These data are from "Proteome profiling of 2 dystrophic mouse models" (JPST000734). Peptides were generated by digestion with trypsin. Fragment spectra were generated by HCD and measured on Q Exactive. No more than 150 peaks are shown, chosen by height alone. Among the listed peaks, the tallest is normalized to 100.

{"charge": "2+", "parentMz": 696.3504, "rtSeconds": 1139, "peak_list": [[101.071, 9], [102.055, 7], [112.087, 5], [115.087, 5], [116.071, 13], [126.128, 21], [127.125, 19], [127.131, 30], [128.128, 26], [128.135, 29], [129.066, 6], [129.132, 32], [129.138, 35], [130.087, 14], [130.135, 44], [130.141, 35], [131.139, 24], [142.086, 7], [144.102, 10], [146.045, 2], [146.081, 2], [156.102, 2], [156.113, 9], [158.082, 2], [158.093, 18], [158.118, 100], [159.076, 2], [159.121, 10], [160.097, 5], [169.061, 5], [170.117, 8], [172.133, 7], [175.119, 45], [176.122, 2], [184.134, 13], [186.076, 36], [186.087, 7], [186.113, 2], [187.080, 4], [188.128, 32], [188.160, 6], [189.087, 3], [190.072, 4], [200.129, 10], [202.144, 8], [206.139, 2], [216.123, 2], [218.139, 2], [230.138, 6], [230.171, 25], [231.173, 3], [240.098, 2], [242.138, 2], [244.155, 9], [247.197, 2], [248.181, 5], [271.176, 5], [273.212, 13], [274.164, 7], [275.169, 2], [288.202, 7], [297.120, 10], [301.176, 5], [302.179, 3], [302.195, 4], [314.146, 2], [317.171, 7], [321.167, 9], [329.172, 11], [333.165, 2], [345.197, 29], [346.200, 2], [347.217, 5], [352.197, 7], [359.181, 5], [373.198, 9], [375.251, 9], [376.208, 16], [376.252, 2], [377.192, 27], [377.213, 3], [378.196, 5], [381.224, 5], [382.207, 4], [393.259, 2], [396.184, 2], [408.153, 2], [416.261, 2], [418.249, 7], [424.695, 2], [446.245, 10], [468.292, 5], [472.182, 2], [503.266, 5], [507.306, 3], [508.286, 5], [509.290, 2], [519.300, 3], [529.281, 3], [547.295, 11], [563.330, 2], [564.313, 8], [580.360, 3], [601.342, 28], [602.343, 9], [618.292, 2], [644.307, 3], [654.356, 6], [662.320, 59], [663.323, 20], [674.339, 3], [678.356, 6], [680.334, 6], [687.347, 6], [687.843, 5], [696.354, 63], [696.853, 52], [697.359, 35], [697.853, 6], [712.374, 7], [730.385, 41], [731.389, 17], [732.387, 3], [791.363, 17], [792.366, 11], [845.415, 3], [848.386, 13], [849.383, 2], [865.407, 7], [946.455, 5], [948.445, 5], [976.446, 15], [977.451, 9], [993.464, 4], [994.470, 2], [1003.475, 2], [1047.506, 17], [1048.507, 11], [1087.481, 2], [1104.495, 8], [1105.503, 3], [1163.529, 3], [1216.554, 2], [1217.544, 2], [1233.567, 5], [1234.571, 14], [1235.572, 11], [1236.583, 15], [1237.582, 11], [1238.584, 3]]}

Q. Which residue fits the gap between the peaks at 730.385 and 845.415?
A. A residue mass of 115.027, that of aspartate (D), matches the observed gap of 115.030.

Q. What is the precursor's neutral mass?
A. Take the m/z, subtract 1.00728, multiply what remains by 2, and you get 1390.686 Da.

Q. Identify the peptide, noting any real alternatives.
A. (tmt)-DTTDEGQQLR (high, 99%)

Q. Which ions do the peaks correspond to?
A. 101.071 [Q immonium], 102.055 [E immonium], 112.087 [R-NH3 immonium], 126.128 [reporter], 127.125 [reporter], 127.131 [reporter], 128.128 [reporter], 128.135 [reporter], 129.132 [reporter], 129.138 [reporter], 130.135 [reporter], 130.141 [reporter], 131.139 [reporter], 158.093 [y1-NH3], 175.119 [y1], 176.122 [y1 iso1], 230.171 [tag ion], 231.173 [tag ion iso1], 271.176 [y2-NH3], 288.202 [y2], 301.176 [y5^2+], 314.146 [int(GQQ)], 345.197 [b1], 346.200 [b1 iso1], 416.261 [y3], 418.249 [a2], 446.245 [b2], 519.300 [a3], 529.281 [b3-H2O], 547.295 [b3], 601.342 [y5], 602.343 [y5 iso1], 644.307 [b4-H2O], 662.320 [b4], 663.323 [b4 iso1], 687.347 [precursor-H2O^2+], 687.843 [precursor-H2O^2+ iso1], 696.354 [precursor^2+], 696.853 [precursor^2+ iso1], 697.359 [precursor^2+ iso2], 712.374 [y6-H2O], 730.385 [y6], 731.389 [y6 iso1], 732.387 [y6 iso2], 791.363 [b5], 792.366 [b5 iso1], 845.415 [y7], 848.386 [b6], 849.383 [b6 iso1], 946.455 [y8], 948.445 [a7], 976.446 [b7], 977.451 [b7 iso1], 1047.506 [y9], 1048.507 [y9 iso1], 1087.481 [b8-NH3], 1104.495 [b8], 1105.503 [b8 iso1]

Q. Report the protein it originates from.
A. Translation initiation factor eIF2B subunit epsilon (Eif2b5, Q8CHW4), residues 685 to 694.

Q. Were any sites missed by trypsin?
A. Count: 0.